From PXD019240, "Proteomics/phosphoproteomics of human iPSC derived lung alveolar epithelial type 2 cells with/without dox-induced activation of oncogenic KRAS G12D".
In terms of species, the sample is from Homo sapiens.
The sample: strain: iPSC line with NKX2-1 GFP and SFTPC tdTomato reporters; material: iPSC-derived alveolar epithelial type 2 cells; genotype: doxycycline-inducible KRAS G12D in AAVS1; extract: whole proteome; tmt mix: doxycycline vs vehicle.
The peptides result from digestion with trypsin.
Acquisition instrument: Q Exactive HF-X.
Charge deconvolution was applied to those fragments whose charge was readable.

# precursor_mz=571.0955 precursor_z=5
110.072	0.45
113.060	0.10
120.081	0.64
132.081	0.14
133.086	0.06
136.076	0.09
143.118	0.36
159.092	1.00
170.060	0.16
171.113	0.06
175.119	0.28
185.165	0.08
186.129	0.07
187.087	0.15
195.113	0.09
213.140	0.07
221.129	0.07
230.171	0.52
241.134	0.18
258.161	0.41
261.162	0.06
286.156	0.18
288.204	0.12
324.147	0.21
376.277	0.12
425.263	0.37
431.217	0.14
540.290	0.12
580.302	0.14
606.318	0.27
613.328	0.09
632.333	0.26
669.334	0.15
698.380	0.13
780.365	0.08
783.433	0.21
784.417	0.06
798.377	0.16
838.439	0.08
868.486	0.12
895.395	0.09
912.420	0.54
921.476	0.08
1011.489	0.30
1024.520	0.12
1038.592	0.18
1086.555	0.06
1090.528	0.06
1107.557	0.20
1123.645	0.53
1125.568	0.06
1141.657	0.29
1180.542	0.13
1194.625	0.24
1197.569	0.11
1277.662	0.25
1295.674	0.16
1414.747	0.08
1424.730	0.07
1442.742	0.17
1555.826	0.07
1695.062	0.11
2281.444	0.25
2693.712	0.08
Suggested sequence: GIWHNDNK(+229.16)TFLVWVNEEDHLR (prob. 99%)
Mass error: +0.2 ppm | Share of listed intensity explained: 60% | Taxon: Homo sapiens | Order not shown by the fragments: G1-I2, W3-K8
Ions assigned: 110.072 immonium H, 120.081 immonium F, 143.118 a2, 159.092 immonium W, 171.113 b2, 175.119 y1, 230.171 whole tag, 258.161 int. VW-CO, 261.162 int. FL, 286.156 int. VW, 288.204 y2, 324.147 int. WH, 425.263 y3, 540.290 y4, 669.334 y5, 780.365 y6-H2O, 798.377 y6, 895.395 y7-NH3, 912.420 y7, 1011.489 y8, 1180.542 y9-NH3, 1194.625 b8, 1197.569 y9, 1277.662 b9-H2O, 1295.674 b9, 1414.747 a10, 1424.730 b10-H2O, 1442.742 b10, 1555.826 b11